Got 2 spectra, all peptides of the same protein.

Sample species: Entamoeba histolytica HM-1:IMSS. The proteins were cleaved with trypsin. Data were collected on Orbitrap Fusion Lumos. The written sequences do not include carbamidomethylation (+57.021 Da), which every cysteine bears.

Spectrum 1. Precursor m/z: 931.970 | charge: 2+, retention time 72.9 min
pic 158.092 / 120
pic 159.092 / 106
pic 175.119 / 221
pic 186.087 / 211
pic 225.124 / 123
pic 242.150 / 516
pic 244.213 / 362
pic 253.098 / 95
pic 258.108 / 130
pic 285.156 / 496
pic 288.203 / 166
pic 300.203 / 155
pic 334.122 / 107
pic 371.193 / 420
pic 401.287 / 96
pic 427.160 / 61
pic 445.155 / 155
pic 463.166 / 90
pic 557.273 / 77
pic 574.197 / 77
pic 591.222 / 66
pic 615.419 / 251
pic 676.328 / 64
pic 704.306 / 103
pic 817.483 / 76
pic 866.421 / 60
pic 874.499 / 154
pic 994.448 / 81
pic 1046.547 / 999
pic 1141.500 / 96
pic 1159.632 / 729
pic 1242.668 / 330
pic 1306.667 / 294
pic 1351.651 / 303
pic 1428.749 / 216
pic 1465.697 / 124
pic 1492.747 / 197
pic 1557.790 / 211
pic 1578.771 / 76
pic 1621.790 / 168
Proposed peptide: IQEWM[Oxidation]IDGGSDTLILR
P(correct): 99%
Assignments: y1-NH3 (158.09) | imm(W) (159.09) | y1 (175.12) | b2-NH3 (225.12) | b2 (242.15) | QE internal (258.11) | y2 (288.20) | WM[Oxidation] internal (334.12) | b3 (371.19) | y3 (401.29) | EWM[Oxidation]-H2O internal (445.16) | EWM[Oxidation] internal (463.17) | b4 (557.27) | QEWM[Oxidation] internal (591.22) | y5 (615.42) | b5 (704.31) | y7 (817.48) | y15-H2O^2 (866.42) | y8 (874.50) | y10 (1046.55) | y11 (1159.63) | y12-CH4SO (1242.67) | y12 (1306.67) | y13-CH4SO (1428.75) | y13 (1492.75) | y14-CH4SO (1557.79) | y14 (1621.79)

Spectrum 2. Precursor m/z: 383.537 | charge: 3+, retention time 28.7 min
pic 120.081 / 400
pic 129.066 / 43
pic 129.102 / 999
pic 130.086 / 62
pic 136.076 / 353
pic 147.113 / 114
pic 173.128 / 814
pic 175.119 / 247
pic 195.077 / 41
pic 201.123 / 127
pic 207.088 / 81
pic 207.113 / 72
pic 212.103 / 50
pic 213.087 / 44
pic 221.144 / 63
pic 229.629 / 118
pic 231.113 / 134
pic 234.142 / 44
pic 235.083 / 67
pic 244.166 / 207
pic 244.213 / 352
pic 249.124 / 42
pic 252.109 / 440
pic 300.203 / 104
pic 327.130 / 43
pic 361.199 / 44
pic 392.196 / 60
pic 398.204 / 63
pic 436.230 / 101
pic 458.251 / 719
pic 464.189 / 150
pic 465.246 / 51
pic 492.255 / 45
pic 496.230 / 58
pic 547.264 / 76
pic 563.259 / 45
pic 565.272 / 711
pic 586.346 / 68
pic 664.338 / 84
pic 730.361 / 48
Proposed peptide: HNPDVKPWR
P(correct): 99%
Assignments: y1 (175.12) | y3^2 (229.63) | b2-NH3 (235.08) | b2 (252.11) | NPD internal (327.13) | y2 (361.20) | y3 (458.25) | b4 (464.19) | b5 (563.26) | y4 (586.35)

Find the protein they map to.
START domain containing protein (EHI_109680, C4M3J8).

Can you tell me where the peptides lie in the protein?
IQEWMIDGGSDTLILR (36-51), HNPDVKPWR (210-218).

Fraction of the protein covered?
Of 225 residues, they cover 25 (11%).